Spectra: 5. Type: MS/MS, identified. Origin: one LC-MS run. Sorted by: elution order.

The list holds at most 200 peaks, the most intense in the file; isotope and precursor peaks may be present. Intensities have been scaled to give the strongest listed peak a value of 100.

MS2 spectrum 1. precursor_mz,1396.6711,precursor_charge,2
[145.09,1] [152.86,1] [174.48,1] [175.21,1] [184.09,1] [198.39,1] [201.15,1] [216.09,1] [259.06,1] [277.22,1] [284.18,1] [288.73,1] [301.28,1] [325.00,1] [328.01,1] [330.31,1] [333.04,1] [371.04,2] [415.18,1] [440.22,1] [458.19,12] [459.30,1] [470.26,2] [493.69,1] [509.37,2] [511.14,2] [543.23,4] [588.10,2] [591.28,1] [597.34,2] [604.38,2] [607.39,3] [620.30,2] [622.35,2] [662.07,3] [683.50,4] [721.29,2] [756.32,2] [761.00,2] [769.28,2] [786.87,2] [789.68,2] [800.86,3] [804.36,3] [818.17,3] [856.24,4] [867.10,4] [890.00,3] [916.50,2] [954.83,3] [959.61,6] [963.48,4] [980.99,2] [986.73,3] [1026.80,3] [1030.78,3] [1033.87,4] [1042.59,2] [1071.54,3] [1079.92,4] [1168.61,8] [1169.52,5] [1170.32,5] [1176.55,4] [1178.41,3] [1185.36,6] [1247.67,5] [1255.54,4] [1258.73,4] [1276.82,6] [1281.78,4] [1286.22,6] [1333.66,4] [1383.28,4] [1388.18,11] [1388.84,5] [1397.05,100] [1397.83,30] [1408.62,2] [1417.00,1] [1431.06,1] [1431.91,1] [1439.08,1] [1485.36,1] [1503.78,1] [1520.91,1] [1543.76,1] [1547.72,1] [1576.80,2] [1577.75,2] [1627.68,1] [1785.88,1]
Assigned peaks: 175.21 is y1; 301.28 is a3; 371.04 is y3; 440.22 is y4-H2O; 458.19 is y4; 459.30 is y4 iso1; 543.23 is b5; 756.32 is y7-H2O; 959.61 is b9; 1071.54 is y10; 1168.61 is y11; 1169.52 is y11 iso1; 1255.54 is y12; 1383.28 is y13; 1520.91 is b14-NH3
Candidates:
- KLSVDNNTSATDYKSPPAENSDSPVR (prob. 90%)
PTMs: none; Bonds covered: 9 of 25; Protein match: Supervillin (Svil, Q8K4L3); Species: Mus musculus

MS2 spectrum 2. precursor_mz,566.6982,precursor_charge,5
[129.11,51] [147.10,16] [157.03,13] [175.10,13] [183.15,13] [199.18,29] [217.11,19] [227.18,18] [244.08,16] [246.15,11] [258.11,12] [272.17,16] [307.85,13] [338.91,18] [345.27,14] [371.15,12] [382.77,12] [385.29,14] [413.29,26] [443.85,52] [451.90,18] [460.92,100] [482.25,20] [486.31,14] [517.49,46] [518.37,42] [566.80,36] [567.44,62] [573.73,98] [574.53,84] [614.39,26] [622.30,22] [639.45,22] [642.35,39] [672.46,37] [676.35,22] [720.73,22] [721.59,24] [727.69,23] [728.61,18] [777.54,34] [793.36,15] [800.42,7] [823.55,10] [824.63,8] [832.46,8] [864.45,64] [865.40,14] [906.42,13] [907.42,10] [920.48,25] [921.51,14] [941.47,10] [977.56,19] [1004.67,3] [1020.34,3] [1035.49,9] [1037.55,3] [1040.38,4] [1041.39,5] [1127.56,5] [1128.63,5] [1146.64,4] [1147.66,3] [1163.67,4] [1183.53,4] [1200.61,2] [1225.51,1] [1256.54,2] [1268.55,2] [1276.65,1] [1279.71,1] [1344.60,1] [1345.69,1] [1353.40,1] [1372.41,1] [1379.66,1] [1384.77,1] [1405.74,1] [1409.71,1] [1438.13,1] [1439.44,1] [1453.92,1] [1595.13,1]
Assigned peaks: 157.03 is y1-H2O; 175.10 is y1; 246.15 is y2; 258.11 is b2; 338.91 is y6^2; 345.27 is y3; 371.15 is b3; 460.92 is y8^2; 482.25 is y4; 614.39 is a6; 642.35 is b6; 676.35 is y6; 720.73 is b13^2; 777.54 is b14^2; 823.55 is y7; 920.48 is y8; 921.51 is y8 iso1; 941.47 is b9; 1035.49 is y9; 1146.64 is y10-NH3; 1147.66 is y10-NH3 iso1; 1163.67 is y10; 1183.53 is b11; 1276.65 is y11
Candidates:
- KEIAAELGEKNQELIQDPFGHHVAR (prob. 99%)
PTMs: none; Bonds covered: 16 of 24; Protein match: Nucleolar protein 9 (Nop9, Q8BMC4); Species: Mus musculus

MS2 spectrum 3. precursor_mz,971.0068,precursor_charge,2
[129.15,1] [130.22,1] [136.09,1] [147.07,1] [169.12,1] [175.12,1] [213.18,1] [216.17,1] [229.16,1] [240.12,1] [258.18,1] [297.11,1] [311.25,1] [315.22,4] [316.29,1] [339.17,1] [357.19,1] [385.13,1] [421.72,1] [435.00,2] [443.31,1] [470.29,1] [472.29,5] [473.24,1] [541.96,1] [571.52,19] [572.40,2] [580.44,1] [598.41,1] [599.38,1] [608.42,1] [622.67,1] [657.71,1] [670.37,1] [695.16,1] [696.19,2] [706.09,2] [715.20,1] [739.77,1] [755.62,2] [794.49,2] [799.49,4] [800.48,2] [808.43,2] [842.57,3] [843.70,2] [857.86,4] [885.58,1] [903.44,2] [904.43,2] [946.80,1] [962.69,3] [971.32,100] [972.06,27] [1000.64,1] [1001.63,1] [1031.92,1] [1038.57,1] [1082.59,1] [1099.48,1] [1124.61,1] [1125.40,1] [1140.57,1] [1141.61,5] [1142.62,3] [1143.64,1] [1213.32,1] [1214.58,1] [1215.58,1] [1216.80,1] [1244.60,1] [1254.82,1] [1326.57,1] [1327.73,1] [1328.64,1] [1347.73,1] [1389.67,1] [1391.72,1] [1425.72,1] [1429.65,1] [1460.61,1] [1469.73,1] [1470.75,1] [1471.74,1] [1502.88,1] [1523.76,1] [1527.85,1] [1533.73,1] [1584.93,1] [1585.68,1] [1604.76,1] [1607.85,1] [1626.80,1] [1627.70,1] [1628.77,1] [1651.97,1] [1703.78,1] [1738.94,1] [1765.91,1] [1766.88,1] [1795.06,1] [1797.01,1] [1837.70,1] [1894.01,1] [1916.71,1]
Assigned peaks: 175.12 is y1; 240.12 is b3-H2O; 258.18 is b3; 339.17 is b4-H2O; 357.19 is b4; 385.13 is y3; 470.29 is b5; 472.29 is y4; 473.24 is y4 iso1; 571.52 is y10^2; 580.44 is b7-H2O; 598.41 is b7; 842.57 is y7; 843.70 is y7 iso1; 1099.48 is b12; 1124.61 is y10-NH3; 1141.61 is y10; 1142.62 is y10 iso1; 1469.73 is b15; 1470.75 is b15 iso1; 1766.88 is b18
Candidates:
- GLSVLGASDPSDVRDSPLR (prob. 99%)
PTMs: none; Bonds covered: 9 of 18; Protein match: Pleckstrin homology domain containing, family A member 5 (Plekha5, E9Q6H8); Species: Mus musculus

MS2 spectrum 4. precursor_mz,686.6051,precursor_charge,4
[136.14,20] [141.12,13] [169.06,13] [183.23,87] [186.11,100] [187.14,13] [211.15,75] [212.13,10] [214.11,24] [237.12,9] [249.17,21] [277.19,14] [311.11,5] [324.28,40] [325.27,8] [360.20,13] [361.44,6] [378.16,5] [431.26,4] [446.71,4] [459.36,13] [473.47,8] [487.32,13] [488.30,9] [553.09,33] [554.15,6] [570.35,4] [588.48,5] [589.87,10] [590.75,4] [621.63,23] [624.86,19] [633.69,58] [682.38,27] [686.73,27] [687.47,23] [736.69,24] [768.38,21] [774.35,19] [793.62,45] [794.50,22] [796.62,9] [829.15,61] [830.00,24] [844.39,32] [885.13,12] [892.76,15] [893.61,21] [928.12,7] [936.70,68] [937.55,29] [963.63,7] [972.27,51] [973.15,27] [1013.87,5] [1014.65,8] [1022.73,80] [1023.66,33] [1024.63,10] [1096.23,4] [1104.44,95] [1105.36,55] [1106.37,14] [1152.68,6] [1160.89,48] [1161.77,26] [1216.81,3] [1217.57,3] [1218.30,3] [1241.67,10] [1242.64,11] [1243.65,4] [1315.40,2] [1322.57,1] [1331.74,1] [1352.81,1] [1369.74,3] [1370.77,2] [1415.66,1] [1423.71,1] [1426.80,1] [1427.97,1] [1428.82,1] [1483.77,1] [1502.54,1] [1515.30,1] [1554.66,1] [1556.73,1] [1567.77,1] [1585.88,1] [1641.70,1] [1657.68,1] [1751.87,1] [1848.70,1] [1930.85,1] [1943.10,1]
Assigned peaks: 136.14 is Y immonium; 186.11 is a2; 214.11 is b2; 311.11 is b3; 360.20 is y3; 446.71 is y8^2; 553.09 is y15^3 or y10^2; 621.63 is y11^2; 624.86 is y17^3; 736.69 is y20^3; 774.35 is y21^3; 793.62 is y14^2 or y7; 829.15 is y15^2; 844.39 is y23^3; 892.76 is y16^2 or y8; 936.70 is y17^2; 972.27 is y18^2; 1022.73 is y19^2; 1104.44 is y10; 1105.36 is y10 iso1; 1160.89 is y21^2; 1217.57 is y22^2; 1241.67 is y11; 1369.74 is y12; 1370.77 is y12 iso1; 1585.88 is y14
Candidates:
- NVPILYTASQACLQHPDVAAYKANR (prob. 99%)
PTMs: none; Bonds covered: 14 of 24; Protein match: Catenin alpha-1 (Ctnna1, P26231); Species: Mus musculus

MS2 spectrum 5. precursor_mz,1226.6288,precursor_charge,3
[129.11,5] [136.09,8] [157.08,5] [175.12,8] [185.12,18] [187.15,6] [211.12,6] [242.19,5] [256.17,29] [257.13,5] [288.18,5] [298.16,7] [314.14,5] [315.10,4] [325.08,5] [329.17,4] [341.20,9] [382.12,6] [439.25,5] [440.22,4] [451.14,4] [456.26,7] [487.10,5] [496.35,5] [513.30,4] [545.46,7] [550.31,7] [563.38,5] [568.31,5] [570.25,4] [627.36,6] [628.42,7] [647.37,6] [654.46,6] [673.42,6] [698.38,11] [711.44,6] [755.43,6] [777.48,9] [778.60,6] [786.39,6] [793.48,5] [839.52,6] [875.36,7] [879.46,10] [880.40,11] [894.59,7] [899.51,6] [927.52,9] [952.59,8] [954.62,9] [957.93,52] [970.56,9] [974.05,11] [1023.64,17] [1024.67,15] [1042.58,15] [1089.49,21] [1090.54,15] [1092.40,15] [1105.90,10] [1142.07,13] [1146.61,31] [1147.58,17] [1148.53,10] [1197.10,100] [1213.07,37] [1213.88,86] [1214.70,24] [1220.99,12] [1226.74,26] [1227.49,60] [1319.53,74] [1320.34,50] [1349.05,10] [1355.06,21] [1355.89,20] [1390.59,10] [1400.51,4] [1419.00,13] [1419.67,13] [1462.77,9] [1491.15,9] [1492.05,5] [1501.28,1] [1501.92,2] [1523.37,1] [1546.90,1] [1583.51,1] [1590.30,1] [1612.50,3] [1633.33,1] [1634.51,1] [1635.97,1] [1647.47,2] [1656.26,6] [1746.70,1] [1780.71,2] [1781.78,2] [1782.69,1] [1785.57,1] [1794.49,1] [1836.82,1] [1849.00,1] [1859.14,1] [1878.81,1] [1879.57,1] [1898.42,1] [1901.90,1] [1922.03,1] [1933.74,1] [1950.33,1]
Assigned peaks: 175.12 is y1; 185.12 is b2; 256.17 is b3; 288.18 is y2-H2O; 341.20 is a4; 456.26 is b5; 513.30 is b6; 545.46 is y9^2; 550.31 is y4; 570.25 is b7; 647.37 is y5-NH3; 698.38 is b8; 755.43 is b9; 879.46 is y7; 899.51 is b11; 927.52 is y26^3 or y17-H2O^2; 970.56 is b12; 1023.64 is b13-H2O; 1089.49 is y9; 1090.54 is y9 iso1; 1146.61 is y10; 1147.58 is y10 iso1; 1213.07 is y22^2; 1220.99 is precursor-H2O^3; 1319.53 is y24^2; 1355.06 is y25^2; 1390.59 is y26^2 or b17-NH3; 1400.51 is b30^2; 1419.00 is y27^2; 1491.15 is y29^2
Candidates:
- LAALSGGQGSGAAPDGPNERLVLAESLGPLSQNPFMR (prob. 99%)
PTMs: none; Bonds covered: 17 of 36; Protein match: Taperin (Tprn, A2AI08); Species: Mus musculus

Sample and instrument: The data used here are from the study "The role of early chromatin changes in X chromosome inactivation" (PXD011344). Source organism: Mus musculus. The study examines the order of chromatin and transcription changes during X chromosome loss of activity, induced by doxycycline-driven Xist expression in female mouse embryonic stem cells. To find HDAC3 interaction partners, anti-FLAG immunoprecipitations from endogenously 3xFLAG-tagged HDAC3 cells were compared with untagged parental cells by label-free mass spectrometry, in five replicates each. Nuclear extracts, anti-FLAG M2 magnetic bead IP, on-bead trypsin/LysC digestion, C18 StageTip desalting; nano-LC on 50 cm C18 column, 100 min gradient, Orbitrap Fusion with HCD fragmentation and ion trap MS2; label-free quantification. Sample details: strain: TX1072 female embryonic stem cell line or derived clone; material: embryonic stem cell nuclear extract; extract: anti-FLAG immunoprecipitation, on-bead digest. Digestion protease: trypsin. These are HCD spectra acquired on Orbitrap Fusion. Fragment tolerance: 0.5 m/z.